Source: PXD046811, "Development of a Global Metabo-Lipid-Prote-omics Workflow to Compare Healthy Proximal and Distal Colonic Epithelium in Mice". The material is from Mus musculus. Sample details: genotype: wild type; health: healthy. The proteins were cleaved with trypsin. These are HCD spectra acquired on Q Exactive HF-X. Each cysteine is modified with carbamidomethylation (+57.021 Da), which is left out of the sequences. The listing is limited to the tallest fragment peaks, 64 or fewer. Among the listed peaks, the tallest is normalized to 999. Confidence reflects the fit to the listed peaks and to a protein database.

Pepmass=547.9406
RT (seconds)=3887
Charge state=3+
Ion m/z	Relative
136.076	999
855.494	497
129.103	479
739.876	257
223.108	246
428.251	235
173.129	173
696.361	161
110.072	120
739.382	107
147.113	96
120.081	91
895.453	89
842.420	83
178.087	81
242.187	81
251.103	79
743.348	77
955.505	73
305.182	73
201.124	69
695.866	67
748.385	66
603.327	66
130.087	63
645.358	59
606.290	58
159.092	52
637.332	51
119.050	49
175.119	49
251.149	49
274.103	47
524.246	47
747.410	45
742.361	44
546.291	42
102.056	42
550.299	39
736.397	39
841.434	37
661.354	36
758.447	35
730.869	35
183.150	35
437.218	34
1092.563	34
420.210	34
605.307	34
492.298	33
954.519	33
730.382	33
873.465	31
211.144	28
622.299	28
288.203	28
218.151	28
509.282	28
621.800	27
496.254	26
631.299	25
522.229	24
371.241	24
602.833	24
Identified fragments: [(102.06, "immonium E"), (110.07, "immonium H"), (129.10, "y1-H2O"), (130.09, "y1-NH3"), (136.08, "immonium Y"), (147.11, "y1"), (159.09, "immonium W"), (201.12, "y2-NH3"), (218.15, "y2"), (223.11, "a2"), (251.10, "b2"), (251.15, "int. LH"), (274.10, "int. SGE"), (305.18, "y3"), (420.21, "y4"), (437.22, "int. GELH"), (603.33, "y10²⁺"), (606.29, "y5"), (696.36, "y12²⁺"), (730.87, "y13-H2O²⁺"), (739.88, "y13²⁺"), (743.35, "y6"), (842.42, "y7"), (955.51, "y8"), (1092.56, "y9")]
Peptide: YSGELHLVHWN(+0.98)SAK 99%
Mods: deamidation on N11
Molecular formula: C75H108N20O22
Theoretical neutral mass: 1640.7947 Da
Bond coverage: 12 of 13
Neutral mass: 1640.800 Da
Order taken from the database: G3-E4